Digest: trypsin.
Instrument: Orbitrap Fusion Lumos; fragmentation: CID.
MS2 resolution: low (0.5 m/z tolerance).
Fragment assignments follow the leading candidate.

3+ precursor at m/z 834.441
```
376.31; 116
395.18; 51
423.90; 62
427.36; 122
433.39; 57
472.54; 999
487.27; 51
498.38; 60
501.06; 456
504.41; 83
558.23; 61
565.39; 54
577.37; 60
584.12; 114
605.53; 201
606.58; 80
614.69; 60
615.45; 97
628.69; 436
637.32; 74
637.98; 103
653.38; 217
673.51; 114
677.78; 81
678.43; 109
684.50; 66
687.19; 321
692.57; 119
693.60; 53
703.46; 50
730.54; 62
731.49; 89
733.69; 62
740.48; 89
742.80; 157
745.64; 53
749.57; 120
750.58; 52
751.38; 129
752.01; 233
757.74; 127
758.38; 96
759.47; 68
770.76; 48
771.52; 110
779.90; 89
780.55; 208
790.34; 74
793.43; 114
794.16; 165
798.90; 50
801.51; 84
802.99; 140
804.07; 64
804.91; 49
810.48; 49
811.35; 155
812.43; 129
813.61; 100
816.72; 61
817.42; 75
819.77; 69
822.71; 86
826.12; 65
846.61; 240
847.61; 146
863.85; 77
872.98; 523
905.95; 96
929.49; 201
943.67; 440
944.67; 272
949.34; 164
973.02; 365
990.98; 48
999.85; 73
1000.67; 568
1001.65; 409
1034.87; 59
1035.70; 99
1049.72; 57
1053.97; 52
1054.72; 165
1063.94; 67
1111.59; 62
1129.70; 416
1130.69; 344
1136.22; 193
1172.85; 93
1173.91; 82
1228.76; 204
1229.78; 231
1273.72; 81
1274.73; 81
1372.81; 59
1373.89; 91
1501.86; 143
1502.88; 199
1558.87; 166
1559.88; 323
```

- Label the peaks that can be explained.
  376.31 [y1] | 395.18 [b3] | 423.90 [y6²⁺] | 472.54 [y7²⁺] | 501.06 [y8²⁺] | 504.41 [y2] | 558.23 [b4] | 565.39 [y9²⁺] | 605.53 [y3] | 606.58 [y3 isotope] | 628.69 [b9-H2O²⁺] | 687.19 [b10²⁺] | 692.57 [y4] | 693.60 [y4 isotope] | 731.49 [y5-H2O] | 740.48 [b6-H2O] | 749.57 [y5] | 750.58 [y5 isotope] | 751.38 [b11²⁺] | 757.74 [y17³⁺] | 758.38 [b6] | 779.90 [b12²⁺] | 793.43 [y11²⁺] | 846.61 [y6] | 847.61 [y6 isotope] | 872.98 [y13²⁺] | 929.49 [y14²⁺] | 943.67 [y7] | 944.67 [y7 isotope] | 949.34 [b16²⁺] | 973.02 [y15²⁺] | 1000.67 [y8] | 1001.65 [y8 isotope] | 1129.70 [y9] | 1130.69 [y9 isotope] | 1228.76 [y10] | 1273.72 [b9] | 1274.73 [b9 isotope] | 1372.81 [b10] | 1501.86 [b11] | 1558.87 [b12]

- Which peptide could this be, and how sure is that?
  AC[Carbamidomethyl]YYSLASK[TMT6plex]VEGPPGSTQK[TMT6plex]
Chance of being right: 99%

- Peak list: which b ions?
  b3, b4, b6, b9, b10, b11, b12 and b16.

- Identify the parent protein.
  Tyrosine-protein kinase ZAP-70 (ZAP70, P43403), residues 595 to 613.